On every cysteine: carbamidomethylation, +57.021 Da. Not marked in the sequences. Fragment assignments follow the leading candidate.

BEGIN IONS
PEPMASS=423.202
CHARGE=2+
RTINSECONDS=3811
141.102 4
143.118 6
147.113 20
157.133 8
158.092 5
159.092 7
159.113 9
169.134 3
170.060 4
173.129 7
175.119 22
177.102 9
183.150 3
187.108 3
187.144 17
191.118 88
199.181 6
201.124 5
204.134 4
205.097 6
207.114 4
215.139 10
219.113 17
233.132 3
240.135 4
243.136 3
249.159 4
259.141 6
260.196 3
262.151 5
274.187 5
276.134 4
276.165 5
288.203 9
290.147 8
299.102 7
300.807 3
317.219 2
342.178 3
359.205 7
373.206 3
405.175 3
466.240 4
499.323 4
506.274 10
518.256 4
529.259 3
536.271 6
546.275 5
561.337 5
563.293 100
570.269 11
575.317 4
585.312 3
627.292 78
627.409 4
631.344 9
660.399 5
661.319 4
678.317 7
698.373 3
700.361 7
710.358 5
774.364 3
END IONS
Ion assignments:
175.12	y1 +R
276.17	y2 +T
570.27	y4 +FM(ox)
627.29	y5 +G
774.36	y6 +F
219.11	b2 +AF
276.13	b3 +G
158.09	y1-NH3
259.14	y2-NH3
359.21	y3-CH4SO
506.27	y4-CH4SO
563.29	y5-CH4SO
710.36	y6-CH4SO
191.12	a2
Ranking:
#1 AFGFM(ox)TR (confident)
Modifications: oxidation on M5 | Molecular formula: C38H56N10O10S | Calculated monoisotopic mass: 844.3902 Da | Source protein: Pterin-4-alpha-carbinolamine dehydratase (Pcbd1, P61459) | Location: 46-52 | Taxon: Rattus norvegicus | Neutral mass: 844.389 Da | Order not shown by the fragments: F4-M5

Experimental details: The sample under study is from Rattus norvegicus. Conditions of this sample: strain: Sprague-Dawley; material: liver; treatment: none (standard diet alone); dose: 0 mg/kg body weight; medium: standard diet; time: 12 weeks. Protease used: trypsin. Spectra were acquired by HCD fragmentation; the instrument was Q Exactive.